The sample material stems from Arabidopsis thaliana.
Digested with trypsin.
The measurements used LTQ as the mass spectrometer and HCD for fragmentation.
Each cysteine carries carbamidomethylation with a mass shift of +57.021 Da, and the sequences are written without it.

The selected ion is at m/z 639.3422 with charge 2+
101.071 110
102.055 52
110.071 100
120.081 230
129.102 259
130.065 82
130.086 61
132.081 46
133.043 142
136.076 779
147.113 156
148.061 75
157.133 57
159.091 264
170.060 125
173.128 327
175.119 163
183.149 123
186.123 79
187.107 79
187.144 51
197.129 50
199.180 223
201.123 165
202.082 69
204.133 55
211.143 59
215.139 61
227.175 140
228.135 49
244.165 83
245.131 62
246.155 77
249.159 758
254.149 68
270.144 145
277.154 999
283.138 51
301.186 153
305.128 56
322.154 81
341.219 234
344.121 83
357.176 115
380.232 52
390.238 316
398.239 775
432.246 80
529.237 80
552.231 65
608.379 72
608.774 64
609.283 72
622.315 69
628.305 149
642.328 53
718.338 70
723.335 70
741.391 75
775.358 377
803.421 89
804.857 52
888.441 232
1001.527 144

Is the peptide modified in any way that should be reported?
None to report.

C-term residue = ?
Glutamate, written E.

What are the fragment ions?
102.055 -> imm E, 136.076 -> imm Y, 148.061 -> y1+, 228.135 -> internal LGG, 249.159 -> a2+, 277.154 -> b2+, 322.154 -> y6-H2O++, 341.219 -> internal LLGG, 344.121 -> internal GGND, 390.238 -> b3+, 432.246 -> y4+, 718.338 -> y7+, 775.358 -> y8+, 888.441 -> y9+, 1001.527 -> y10+

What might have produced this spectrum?
1) YLLLGGNDGKVE (confidence 99%)

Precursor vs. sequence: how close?
The expected m/z is 639.3404, making the error +2.8 ppm.

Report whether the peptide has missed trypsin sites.
After K10; 1 in total.